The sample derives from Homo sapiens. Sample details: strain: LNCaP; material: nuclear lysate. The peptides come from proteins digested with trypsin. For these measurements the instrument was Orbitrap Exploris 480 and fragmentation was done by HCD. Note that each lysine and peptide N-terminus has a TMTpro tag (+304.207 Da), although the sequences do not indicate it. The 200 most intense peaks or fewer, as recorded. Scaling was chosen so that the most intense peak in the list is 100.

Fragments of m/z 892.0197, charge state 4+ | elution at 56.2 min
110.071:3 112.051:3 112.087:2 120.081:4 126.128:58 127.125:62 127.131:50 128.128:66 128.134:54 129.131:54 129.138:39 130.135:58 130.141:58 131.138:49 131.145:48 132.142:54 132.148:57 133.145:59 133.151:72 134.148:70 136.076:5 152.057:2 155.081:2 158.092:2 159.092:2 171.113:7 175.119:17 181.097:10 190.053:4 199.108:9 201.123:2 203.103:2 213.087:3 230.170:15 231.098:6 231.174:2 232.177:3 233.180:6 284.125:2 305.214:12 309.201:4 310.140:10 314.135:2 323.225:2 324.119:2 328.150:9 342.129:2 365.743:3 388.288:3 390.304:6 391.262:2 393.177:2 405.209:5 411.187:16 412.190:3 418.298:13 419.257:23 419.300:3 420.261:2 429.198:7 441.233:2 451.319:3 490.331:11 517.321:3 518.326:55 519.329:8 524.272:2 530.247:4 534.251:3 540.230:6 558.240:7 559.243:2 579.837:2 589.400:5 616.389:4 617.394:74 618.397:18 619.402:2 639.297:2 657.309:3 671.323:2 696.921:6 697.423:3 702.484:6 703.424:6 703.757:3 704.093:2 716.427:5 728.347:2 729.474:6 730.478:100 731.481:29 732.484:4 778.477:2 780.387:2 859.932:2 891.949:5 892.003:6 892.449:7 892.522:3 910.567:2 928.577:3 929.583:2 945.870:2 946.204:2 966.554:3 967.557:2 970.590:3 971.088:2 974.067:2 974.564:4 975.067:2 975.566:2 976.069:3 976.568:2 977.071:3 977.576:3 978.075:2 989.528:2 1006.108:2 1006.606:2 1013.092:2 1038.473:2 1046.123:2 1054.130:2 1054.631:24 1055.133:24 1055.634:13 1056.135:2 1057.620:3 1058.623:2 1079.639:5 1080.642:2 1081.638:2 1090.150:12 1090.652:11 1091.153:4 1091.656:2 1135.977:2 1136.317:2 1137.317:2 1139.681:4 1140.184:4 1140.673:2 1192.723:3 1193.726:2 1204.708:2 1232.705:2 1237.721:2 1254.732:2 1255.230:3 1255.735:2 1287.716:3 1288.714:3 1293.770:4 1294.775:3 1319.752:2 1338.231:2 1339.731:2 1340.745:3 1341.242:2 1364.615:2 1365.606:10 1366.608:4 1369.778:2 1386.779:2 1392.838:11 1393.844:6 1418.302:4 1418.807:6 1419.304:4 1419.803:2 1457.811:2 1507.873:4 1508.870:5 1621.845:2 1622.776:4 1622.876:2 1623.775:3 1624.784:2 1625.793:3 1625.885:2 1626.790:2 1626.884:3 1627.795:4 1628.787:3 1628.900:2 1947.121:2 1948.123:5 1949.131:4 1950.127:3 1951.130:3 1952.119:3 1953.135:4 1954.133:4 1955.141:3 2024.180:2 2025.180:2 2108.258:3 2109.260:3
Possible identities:
1. NVVLPTETEVAPAKDVTLLKETER (confidence 0.99)
Matched intensity: 84%
Bonds covered: 21 of 23
Species: Homo sapiens
Observed mass: 3564.050 Da
Order taken from the database: T8-E9, T22-E23
Annotation: [(175.119, "y1"), (405.209, "y3"), (534.251, "y4"), (966.554, "y5"), (1079.639, "y6"), (1192.723, "y7"), (1293.770, "y8"), (1392.838, "y9"), (696.921, "y9++"), (1507.873, "y10"), (970.590, "y11++"), (1006.108, "y12++"), (2108.258, "y13"), (1054.631, "y13++"), (703.424, "y13+++"), (1090.150, "y14++"), (1139.681, "y15++"), (1254.732, "y17++"), (1369.778, "y19++"), (1418.302, "y20++"), (945.870, "y20+++"), (419.257, "b1"), (518.326, "b2"), (617.394, "b3"), (730.478, "b4"), (928.577, "b6"), (1057.620, "b7"), (1287.716, "b9"), (1386.779, "b10"), (1457.811, "b11"), (158.092, "y1-NH3"), (1046.123, "y13-NH3++"), (1081.638, "y14-NH3++"), (910.567, "b6-H2O"), (391.262, "a1"), (490.331, "a2"), (589.400, "a3"), (702.484, "a4"), (171.113, "internal VA"), (181.097, "internal PT-H2O"), (199.108, "internal PT"), (201.123, "internal VT"), (203.103, "internal TE-CO"), (213.087, "internal TE-H2O"), (231.098, "internal TE"), (310.140, "internal PTE-H2O"), (328.150, "internal PTE"), (429.198, "internal PTET"), (441.233, "internal LPTE"), (558.240, "internal PTETE"), (657.309, "internal PTETEV"), (716.427, "internal PAKD"), (112.087, "immonium R-NH3"), (305.214, "cleaved tag"), (126.128, "tag reporter"), (127.125, "tag reporter"), (127.131, "tag reporter"), (128.128, "tag reporter"), (128.134, "tag reporter"), (129.131, "tag reporter"), (129.138, "tag reporter"), (130.135, "tag reporter"), (130.141, "tag reporter"), (131.138, "tag reporter"), (131.145, "tag reporter"), (132.142, "tag reporter"), (132.148, "tag reporter"), (133.145, "tag reporter"), (133.151, "tag reporter"), (134.148, "tag reporter"), (420.261, "b1 13C"), (519.329, "b2 13C"), (559.243, "internal PTETE 13C"), (618.397, "b3 13C"), (619.402, "b3 13C2"), (697.423, "y9++ 13C"), (703.757, "y13+++ 13C"), (704.093, "y13+++ 13C2"), (731.481, "b4 13C"), (732.484, "b4 13C2"), (929.583, "b6 13C"), (946.204, "y20+++ 13C"), (967.557, "y5 13C"), (971.088, "y11++ 13C"), (1006.606, "y12++ 13C"), (1055.133, "y13++ 13C"), (1055.634, "y13++ 13C2"), (1056.135, "y13++ 13C3"), (1058.623, "b7 13C"), (1080.642, "y6 13C"), (1090.652, "y14++ 13C"), (1091.153, "y14++ 13C2"), (1091.656, "y14++ 13C3"), (1140.184, "y15++ 13C"), (1193.726, "y7 13C"), (1255.230, "y17++ 13C"), (1255.735, "y17++ 13C2"), (1288.714, "b9 13C"), (1294.775, "y8 13C"), (1393.844, "y9 13C"), (1418.807, "y20++ 13C"), (1419.304, "y20++ 13C2"), (1419.803, "y20++ 13C3"), (1508.870, "y10 13C"), (2109.260, "y13 13C")]